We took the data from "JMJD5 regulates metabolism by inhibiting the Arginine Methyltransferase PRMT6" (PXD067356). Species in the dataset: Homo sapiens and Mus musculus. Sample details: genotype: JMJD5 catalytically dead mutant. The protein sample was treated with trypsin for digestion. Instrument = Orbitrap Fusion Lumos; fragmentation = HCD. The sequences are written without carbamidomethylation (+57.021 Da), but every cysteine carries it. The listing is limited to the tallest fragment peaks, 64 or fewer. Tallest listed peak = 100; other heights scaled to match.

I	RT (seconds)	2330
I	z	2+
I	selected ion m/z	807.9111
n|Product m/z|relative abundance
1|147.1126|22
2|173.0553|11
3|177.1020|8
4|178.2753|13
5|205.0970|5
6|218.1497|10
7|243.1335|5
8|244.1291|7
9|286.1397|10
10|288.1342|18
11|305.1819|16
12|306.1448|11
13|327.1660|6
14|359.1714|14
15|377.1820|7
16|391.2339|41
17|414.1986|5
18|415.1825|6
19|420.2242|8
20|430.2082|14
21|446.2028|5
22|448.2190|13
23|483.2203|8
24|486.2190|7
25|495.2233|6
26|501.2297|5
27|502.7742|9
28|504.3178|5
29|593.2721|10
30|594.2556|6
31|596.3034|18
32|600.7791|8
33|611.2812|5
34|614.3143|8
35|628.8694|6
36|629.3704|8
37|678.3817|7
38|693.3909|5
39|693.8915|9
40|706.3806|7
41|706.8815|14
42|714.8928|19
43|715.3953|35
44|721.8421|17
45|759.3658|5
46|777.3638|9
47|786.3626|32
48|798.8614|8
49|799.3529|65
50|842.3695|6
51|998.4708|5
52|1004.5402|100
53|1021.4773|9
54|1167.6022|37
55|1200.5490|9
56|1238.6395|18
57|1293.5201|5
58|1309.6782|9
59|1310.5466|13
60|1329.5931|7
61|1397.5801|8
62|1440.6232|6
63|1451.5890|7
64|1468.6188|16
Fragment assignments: y1 = 147.1126; y3 = 391.2339; y4 = 504.3178; y6 = 678.3817; y9 = 1004.5402; y9^2 = 502.7742; y10 = 1167.6022; y11 = 1238.6395; y12 = 1309.6782; b2 = 205.0970; b3 = 306.1448; b4 = 377.1820; b5 = 448.2190; b6 = 611.2812; b3-H2O = 288.1342; b4-H2O = 359.1714; b5-H2O = 430.2082; b6-H2O = 593.2721; a2 = 177.1020; a5 = 420.2242; int TAA = 244.1291; int PTQ = 327.1660; int PTQS = 414.1986; int PTQSS = 501.2297; int PTQSSI = 614.3143
Top hit: GFTAAYPTQSSIPFK, probability 0.99
Mods: none
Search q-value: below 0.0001
Protein match: O(6)-methylguanine-induced apoptosis 2 (STPG1, Q5TH74)
Precursor neutral mass: 1613.808 Da
Order not fixed by the main ion series: G1-F2, P7-Q9, P13-F14